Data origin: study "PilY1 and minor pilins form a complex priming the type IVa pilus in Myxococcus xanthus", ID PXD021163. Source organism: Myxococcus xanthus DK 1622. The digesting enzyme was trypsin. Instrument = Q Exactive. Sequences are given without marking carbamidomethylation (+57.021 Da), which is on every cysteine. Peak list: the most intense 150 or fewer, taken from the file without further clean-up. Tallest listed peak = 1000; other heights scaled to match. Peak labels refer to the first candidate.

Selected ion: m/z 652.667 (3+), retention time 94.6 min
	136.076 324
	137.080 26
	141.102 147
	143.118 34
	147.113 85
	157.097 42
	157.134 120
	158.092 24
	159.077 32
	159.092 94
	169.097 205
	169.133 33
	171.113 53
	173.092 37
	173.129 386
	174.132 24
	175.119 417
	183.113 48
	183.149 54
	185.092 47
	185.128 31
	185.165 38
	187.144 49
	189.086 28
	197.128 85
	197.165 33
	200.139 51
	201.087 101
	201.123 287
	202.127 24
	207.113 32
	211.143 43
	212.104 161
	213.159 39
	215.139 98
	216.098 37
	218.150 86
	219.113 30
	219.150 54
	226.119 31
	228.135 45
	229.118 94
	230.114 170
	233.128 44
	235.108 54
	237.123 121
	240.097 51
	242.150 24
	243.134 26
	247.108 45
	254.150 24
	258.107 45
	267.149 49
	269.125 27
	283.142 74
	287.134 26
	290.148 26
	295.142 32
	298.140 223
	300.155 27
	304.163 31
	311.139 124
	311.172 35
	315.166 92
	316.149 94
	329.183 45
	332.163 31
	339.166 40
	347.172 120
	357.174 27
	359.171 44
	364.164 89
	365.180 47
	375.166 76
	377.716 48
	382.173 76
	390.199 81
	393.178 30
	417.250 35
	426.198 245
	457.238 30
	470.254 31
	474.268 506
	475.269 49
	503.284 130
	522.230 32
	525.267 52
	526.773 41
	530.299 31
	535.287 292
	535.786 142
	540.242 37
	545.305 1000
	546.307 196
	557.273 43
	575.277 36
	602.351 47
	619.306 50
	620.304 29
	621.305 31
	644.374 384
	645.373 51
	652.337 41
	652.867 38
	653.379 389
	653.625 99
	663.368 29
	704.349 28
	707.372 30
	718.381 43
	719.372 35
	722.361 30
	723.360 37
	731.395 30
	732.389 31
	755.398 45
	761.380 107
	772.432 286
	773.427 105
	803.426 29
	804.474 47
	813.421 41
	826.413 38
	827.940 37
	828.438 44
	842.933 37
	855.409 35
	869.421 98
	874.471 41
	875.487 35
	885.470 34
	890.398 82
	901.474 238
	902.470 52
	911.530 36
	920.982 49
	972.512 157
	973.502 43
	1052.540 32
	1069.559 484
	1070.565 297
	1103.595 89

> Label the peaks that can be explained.
y1 (175.119), y2 (304.163), y3 (417.250), y4 (474.268), y5 (545.305), y6 (644.374), y7 (772.432), y8 (901.474), y9 (972.512), y10 (1069.559), y10 2+ (535.287), b3 (230.114), b4 (393.178), b5 (540.242), y1-NH3 (158.092), y2-NH3 (287.134), y4-NH3 (457.238), y7-H2O 2+ (377.716), y10-NH3 (1052.540), y10-NH3 2+ (526.773), b3-H2O (212.104), b4-H2O (375.166), b5-H2O (522.230), b8-H2O (869.421), a4 (365.180), internal PA-CO (141.102), internal VA-CO (143.118), internal PA (169.097), internal VA (171.113), internal AT (173.092), internal SL-CO (173.129), internal SL-H2O (183.113), internal LP-CO (183.149), internal QV-CO (200.139), internal AE (201.087), internal SL (201.123), internal FS-CO (207.113), internal LP (211.143), internal LE-CO (215.139), internal QV (228.135), internal FS (235.108), internal EQ-H2O (240.097), internal AGL (242.150), internal LE (243.134), internal EQ (258.107), internal FF-CO (267.149), internal FF (295.142), internal PAE (298.140), internal GLE (300.155), internal YF (311.139), internal EQV-H2O (339.166), internal EQV (357.174), internal PAEQ (426.198), internal PAEQV (525.267), imm Y (136.076), imm Y M+1 (137.080), internal SL-CO M+1 (174.132), internal SL M+1 (202.127), y4 M+1 (475.269), y10 2+ M+1 (535.786), y5 M+1 (546.307), y6 M+1 (645.373), y8 M+1 (902.470), y10 M+1 (1070.565)

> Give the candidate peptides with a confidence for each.
GATYFFSLPAEQVAGLER
Confidence: firm

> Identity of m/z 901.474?
The signal at m/z 901.474 is annotated y8: the last 8 residues (EQVAGLER), charge 1+.

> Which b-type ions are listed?
b3, b4 and b5.

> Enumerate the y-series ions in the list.
y1, y2, y3, y4, y5, y6, y7, y8, y9 and y10.

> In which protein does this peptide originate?
Non-ribosomal peptide synthetase/polyketide synthase (MXAN_3779, Q1D5W2), residues 3451 to 3468.